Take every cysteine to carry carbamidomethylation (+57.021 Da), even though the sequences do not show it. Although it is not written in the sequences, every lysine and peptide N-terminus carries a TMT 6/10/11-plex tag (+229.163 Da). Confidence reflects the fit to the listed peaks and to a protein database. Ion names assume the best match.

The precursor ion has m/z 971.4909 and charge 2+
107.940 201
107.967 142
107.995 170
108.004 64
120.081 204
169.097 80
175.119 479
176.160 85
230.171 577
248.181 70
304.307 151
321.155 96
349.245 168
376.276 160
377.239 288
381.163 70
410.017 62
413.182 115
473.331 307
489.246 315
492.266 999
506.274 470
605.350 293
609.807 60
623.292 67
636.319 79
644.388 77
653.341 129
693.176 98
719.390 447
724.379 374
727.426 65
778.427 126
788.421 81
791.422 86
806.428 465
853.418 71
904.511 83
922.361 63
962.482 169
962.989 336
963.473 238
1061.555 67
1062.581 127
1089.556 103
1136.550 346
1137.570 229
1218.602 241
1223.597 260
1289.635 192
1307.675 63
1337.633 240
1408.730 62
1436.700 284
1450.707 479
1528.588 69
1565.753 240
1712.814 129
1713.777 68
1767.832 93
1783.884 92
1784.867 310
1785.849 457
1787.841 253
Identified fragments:
120.08,immonium F
169.10,int(PA)
175.12,y1
230.17,cleaved tag
321.16,y2-17
349.25,a1
377.24,b1
413.18,int(PWE)
489.25,y4-17
492.27,b2
506.27,y4
605.35,b3
636.32,y5-17
653.34,y5
719.39,b4
724.38,y6
778.43,a5
788.42,b5-18
806.43,b5
853.42,y7
962.48,parent-18^2
962.99,parent-17^2
1089.56,b7
1136.55,y9
1218.60,b8
1223.60,y10
1289.64,b9
1337.63,y11
1436.70,b10
1450.71,y12
1565.75,y13
1767.83,b13
Candidate sequences:
#1 FDLNSPWEAFPAYR (very high, 99%)
Molecular formula: C90[13C]4H129N20[15N]O24; Explained intensity: 68%; From protein: NADH dehydrogenase [ubiquinone] iron-sulfur protein 3, mitochondrial (Ndufs3, D3ZG43); Position in protein: 314-327; Measured neutral mass: 1940.967 Da

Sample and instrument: The sample was obtained from Rattus norvegicus. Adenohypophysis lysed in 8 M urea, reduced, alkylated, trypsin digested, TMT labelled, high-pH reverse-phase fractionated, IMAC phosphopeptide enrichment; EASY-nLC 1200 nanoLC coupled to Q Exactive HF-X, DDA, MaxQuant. Conditions of this sample: material: adenohypophysis; multiplexed conditions: negative control and GnRH (gonadorelin) treated. Digestion: trypsin. Fragmentation mode: HCD.